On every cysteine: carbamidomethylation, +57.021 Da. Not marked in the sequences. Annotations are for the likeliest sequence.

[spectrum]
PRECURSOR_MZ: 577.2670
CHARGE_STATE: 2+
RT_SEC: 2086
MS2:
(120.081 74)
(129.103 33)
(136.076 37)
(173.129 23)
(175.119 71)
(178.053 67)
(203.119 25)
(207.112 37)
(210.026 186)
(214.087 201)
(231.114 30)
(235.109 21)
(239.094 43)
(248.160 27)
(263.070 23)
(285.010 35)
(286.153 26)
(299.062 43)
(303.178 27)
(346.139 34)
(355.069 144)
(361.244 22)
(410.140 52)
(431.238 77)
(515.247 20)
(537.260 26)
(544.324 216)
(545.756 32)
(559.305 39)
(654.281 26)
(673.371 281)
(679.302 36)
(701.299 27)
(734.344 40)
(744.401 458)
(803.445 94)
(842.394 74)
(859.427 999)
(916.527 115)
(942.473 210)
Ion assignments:
* 175.119 = y1 +R
* 303.178 = y2 +Q
* 431.238 = y3 +Q
* 544.324 = y4 +L
* 673.371 = y5 +E
* 744.401 = y6 +A
* 859.427 = y7 +D
* 410.140 = b3 +FM(+15.99)D
* 286.153 = y2-NH3
* 842.394 = y7-NH3
* 942.473 = y8-CH4SO
* 231.114 = b2-CH4SO
* 346.139 = b3-CH4SO
* 263.070 = internal M(+15.99)D
* 120.081 = imm. F
Top candidate: FM(+15.99)DAELQQR (0.99)
Modifications: oxidation on M2
Cleavages seen: 7 of 8
Protein's organism: Chlamydomonas reinhardtii

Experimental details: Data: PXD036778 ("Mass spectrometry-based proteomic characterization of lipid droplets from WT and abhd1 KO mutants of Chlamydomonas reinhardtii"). Organism: Chlamydomonas reinhardtii. Sample details: material: isolated lipid droplets; treatment: nitrogen starvation; genotype: abhd1-1 knockout. Proteolysis: trypsin. Instrument used: Q Exactive HF.